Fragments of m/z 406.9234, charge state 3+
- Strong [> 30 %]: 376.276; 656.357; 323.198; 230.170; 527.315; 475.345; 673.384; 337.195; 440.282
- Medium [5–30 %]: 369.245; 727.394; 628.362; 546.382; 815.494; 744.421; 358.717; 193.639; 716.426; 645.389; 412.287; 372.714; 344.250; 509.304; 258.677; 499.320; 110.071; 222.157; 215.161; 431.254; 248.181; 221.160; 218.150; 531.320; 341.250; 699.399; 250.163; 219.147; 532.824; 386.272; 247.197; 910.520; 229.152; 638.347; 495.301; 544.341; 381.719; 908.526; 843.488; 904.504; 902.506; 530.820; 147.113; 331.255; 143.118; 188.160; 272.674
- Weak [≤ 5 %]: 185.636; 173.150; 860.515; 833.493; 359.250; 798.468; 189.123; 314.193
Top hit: (+229.16)-RASEAVK(+229.16)
Probability correct: 99%
Mods: a TMT 6/10/11-plex tag on the N-terminus and a TMT 6/10/11-plex tag on K7 | Elemental formula: C47[13C]8H97N13[15N]2O15 | Precursor error: -1.1 ppm | Matched intensity: 58% | Bonds covered: 5 of 6 | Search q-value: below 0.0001 | Order not fixed by the main ion series: A2-S3
Marked peaks: b1++ = 193.64 | whole tag = 230.17 | b3++ = 272.67 | b4++ = 337.20 | y1-NH3 = 359.25 | b5++ = 372.71 | y1 = 376.28 | b1 = 386.27 | b2-NH3 = 440.28 | y2 = 475.35 | b3-NH3 = 527.32 | b3 = 544.34 | y3 = 546.38 | a4 = 645.39 | b4-NH3 = 656.36 | b4 = 673.38 | a5 = 716.43 | b5-NH3 = 727.39 | b5 = 744.42 | a6 = 815.49 | y6 = 833.49 | b6 = 843.49

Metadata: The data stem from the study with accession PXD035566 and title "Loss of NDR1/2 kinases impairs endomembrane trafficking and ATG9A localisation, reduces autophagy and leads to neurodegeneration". Taxonomy: Mus musculus. Sample details: strain: C57BL/6J background; material: hippocampus; time: postnatal day 20; extract: total proteome (phospho-enrichment flow-through), high-pH reversed-phase fraction; tmt mix: 5 control and 5 Ndr1/2 double knockout hippocampi; fraction: high-pH fraction 4. Peptides were produced with trypsin as the protease. Tandem mass spectra were obtained on Orbitrap Eclipse by means of HCD fragmentation.